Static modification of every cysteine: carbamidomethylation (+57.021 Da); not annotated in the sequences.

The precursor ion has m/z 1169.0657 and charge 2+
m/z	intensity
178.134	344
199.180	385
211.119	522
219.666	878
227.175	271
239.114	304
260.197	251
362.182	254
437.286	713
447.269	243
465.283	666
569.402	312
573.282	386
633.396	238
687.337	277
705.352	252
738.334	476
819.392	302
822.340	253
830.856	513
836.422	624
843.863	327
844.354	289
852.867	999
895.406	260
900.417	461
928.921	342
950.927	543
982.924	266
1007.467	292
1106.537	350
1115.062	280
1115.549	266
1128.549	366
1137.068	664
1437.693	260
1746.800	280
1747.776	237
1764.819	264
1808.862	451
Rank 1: IITHPNFNGNTLDNDIM(+15.99)LIK and a calcium ion in place of two protons (+37.947 Da), position not fixed by the fragments
Certainty: toss-up
Neutral mass: 2336.117 Da
Matched peaks:
a2 199.180
b2 227.175
y2 260.197
a4 437.286
b4-H2O 447.269
b4 465.283
y5-CH4SO 569.402
y5 633.396
y7-CH4SO 836.422
b15-H2O^2+ 843.863
b15-NH3^2+ 844.354
b15^2+ 852.867
y7 900.417
b17^2+ 982.924
prec-CH4SO^2+ 1137.068
b13 1437.693

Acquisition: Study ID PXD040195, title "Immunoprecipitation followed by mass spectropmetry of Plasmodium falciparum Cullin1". The sample was obtained from Plasmodium falciparum 3D7. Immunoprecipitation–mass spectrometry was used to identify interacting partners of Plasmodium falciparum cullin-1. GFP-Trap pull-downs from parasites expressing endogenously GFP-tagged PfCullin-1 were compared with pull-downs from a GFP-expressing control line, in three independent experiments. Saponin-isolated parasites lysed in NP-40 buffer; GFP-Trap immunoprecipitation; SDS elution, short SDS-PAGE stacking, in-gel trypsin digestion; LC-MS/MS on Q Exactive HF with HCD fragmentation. Sample conditions: material: parasite lysate (asexual erythrocytic stages); genotype: PfCullin-1 GFP knock-in; treatment: GFP-Trap immunoprecipitation; time: asynchronous culture; medium: RPMI 1640-albumax with human erythrocytes; extract: GFP-Trap eluate, in-gel tryptic digest. The proteins underwent trypsin digestion. Instrument: Q Exactive HF (fragmentation by HCD).